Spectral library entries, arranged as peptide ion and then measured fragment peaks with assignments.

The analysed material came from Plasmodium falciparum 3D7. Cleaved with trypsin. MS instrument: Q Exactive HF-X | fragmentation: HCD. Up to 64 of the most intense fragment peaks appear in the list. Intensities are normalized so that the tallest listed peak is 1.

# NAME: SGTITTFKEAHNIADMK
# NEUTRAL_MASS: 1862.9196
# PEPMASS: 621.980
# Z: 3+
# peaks
[129.10, 0.69] "y_1-H2O"
[130.09, 0.27] "y_1-NH3"
[131.07, 0.30]
[147.11, 0.44] "y_1"
[149.08, 0.27]
[187.14, 0.36] "TI-CO internal"
[200.10, 0.25]
[215.14, 0.13] "TI internal"
[228.10, 0.26] "b_3-H2O"
[246.11, 0.50] "b_3"
[278.15, 1.00] "y_2"
[313.19, 0.32]
[315.17, 0.05]
[331.20, 0.07]
[332.16, 0.06]
[341.18, 0.16] "b_4-H2O"
[393.18, 0.09] "y_3"
[442.23, 0.05] "b_5-H2O"
[447.23, 0.05]
[448.24, 0.09]
[460.24, 0.04] "b_5"
[464.22, 0.13] "y_4"
[519.28, 0.07]
[551.25, 0.06]
[577.30, 0.08] "y_5"
[578.79, 0.07] "y_10++"
[590.31, 0.09]
[644.32, 0.08] "b_12++"
[652.33, 0.08] "y_11++"
[691.34, 0.19] "y_6"
[702.85, 0.14] "y_12++"
[703.35, 0.15] "y_12++ iso1"
[705.34, 0.21]
[753.37, 0.45] "y_13++"
[804.41, 0.09]
[809.91, 0.09] "y_14++"
[810.41, 0.14] "y_14++ iso1"
[828.40, 0.17] "y_7"
[875.45, 0.08]
[899.44, 0.13] "y_8"
[929.46, 0.03]
[930.45, 0.04]
[931.48, 0.05]
[965.48, 0.04] "b_9"
[1026.51, 0.04]
[1027.50, 0.04]
[1028.49, 0.18] "y_9"
[1036.52, 0.05] "b_10"
[1042.52, 0.06]
[1113.57, 0.03]
[1127.55, 0.05]
[1128.56, 0.06]
[1156.58, 0.07] "y_10"
[1158.55, 0.03]
[1228.60, 0.16]
[1304.65, 0.05]
[1341.68, 0.03]
[1342.66, 0.03]
[1359.64, 0.03]
P(correct): 0.99

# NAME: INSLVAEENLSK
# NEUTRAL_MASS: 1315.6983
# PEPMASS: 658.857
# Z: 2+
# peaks
[97.07, 0.05]
[129.06, 0.29]
[129.10, 0.83] "y_1-H2O"
[131.07, 0.87]
[143.12, 0.26]
[147.11, 0.40] "y_1"
[149.08, 0.51]
[201.09, 0.21] "AE internal"
[205.11, 0.21]
[211.11, 0.25] "b_2-NH3"
[228.13, 0.86] "b_2"
[286.14, 0.22]
[297.16, 0.73] "b_3-H2O"
[302.14, 0.17]
[315.17, 0.83] "b_3"
[316.11, 0.11]
[347.23, 0.11] "y_3"
[355.16, 0.12]
[383.23, 0.32]
[410.24, 0.13] "b_4-H2O"
[411.23, 0.09]
[414.24, 0.14] "NSLV internal"
[461.27, 0.14] "y_4"
[470.19, 0.21]
[488.20, 0.13]
[529.26, 0.09]
[541.23, 0.16]
[557.25, 0.08]
[559.24, 0.09]
[562.25, 0.07]
[590.32, 0.23] "y_5"
[630.29, 0.23]
[705.34, 0.12]
[719.36, 0.22] "y_6"
[763.35, 0.09]
[790.40, 1.00] "y_7"
[804.41, 0.08]
[855.40, 0.08]
[856.42, 0.07]
[870.43, 0.10]
[889.46, 0.86] "y_8"
[911.42, 0.09]
[929.46, 0.07]
[967.48, 0.07]
[1002.56, 0.23] "y_9"
[1003.50, 0.14]
[1071.56, 0.07]
[1077.51, 0.12]
[1089.58, 0.52] "y_10"
[1151.56, 0.06]
[1203.61, 0.14]
P(correct): 0.99

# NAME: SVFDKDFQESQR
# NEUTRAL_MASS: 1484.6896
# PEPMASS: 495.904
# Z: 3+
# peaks
[120.08, 0.58] "Imm-F"
[129.10, 0.68]
[136.08, 0.32]
[143.12, 0.51]
[147.11, 0.25]
[159.11, 1.00] "a_2"
[214.95, 0.11]
[226.12, 0.09]
[237.12, 0.10]
[244.13, 0.08] "DK internal"
[279.17, 0.09]
[294.18, 0.07]
[303.18, 0.04] "y_2"
[348.05, 0.07]
[359.16, 0.03] "DKD internal"
[381.14, 0.15]
[390.21, 0.09] "y_3"
[391.21, 0.03]
[456.30, 0.13]
[478.26, 0.10]
[506.23, 0.07] "FDKD internal"
[519.25, 0.22] "y_4"
[529.24, 0.09]
[574.34, 0.10]
[575.34, 0.13]
[647.32, 0.11] "y_5"
[650.30, 0.11] "y_10++"
[674.40, 0.07]
[676.31, 0.07]
[695.36, 0.05]
[696.36, 0.08]
[705.39, 0.04]
[728.41, 0.04]
[765.42, 0.03]
[789.43, 0.03]
[794.38, 0.15] "y_6"
[806.44, 0.02]
[808.36, 0.03]
[815.43, 0.04]
[843.43, 0.06]
[879.43, 0.05]
[892.39, 0.03] "y_7-NH3"
[909.41, 0.20] "y_7"
[1037.50, 0.03] "y_8"
[1049.55, 0.02]
P(correct): 0.99